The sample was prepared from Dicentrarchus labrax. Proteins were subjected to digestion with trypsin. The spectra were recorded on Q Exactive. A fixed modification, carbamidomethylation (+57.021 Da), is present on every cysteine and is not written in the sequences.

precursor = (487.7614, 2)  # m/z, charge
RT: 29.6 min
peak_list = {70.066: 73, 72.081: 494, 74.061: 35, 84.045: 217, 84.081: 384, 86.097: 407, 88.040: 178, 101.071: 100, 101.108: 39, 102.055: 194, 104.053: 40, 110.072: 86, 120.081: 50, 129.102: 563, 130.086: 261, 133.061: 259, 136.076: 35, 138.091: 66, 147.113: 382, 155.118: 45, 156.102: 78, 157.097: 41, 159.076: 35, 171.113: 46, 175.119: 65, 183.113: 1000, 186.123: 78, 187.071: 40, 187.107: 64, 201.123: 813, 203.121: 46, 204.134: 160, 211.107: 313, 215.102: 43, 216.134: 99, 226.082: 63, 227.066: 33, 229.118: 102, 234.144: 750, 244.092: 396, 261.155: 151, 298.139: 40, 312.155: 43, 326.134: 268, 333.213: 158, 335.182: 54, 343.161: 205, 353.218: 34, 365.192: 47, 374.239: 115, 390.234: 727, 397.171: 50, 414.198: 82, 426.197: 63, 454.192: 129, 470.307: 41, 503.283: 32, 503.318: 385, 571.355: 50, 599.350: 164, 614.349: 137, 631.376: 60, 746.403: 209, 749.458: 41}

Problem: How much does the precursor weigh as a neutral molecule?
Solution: 973.508 Da, where the mass equals 2 times (m/z − 1.00728).

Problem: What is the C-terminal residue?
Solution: That is lysine (K).

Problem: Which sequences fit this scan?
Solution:
1. EVDQLGVSK	secure

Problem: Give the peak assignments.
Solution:
ion	m/z
y_1	147.113
y_2	234.144
y_3	333.213
y_4	390.234
y_5	503.318
y_6	631.376
y_7	746.403
b_2	229.118
y_1-H2O	129.102
y_1-NH3	130.086
y_2-H2O	216.134
y_4-NH3 2+	187.107
y_6-NH3	614.349
y_7-NH3 2+	365.192
b_2-H2O	211.107
b_3-H2O	326.134
b_4-H2O	454.192
a_1	102.055
a_2	201.123
int. GV	157.097
int. LG	171.113
int. VD	215.102
int. DQ	244.092
int. VDQ	343.161
int. DQLG	414.198
imm(V)	72.081
imm(E-H2O)	84.045
imm(K-NH3)	84.081
imm(L/I)	86.097
imm(D)	88.040
imm(Q)	101.071
imm(K)	101.108

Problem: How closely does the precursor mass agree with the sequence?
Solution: The deviation from the calculated m/z of 487.7613 is +0.2 ppm.

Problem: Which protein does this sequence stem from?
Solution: Arginase (arg1, A0A8C4DTM0), residues 223 to 231.

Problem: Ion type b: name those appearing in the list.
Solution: b2.

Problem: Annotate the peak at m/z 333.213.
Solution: At m/z 333.213 the ion is y_3, which denotes the last 3 residues (VSK), charge 1+.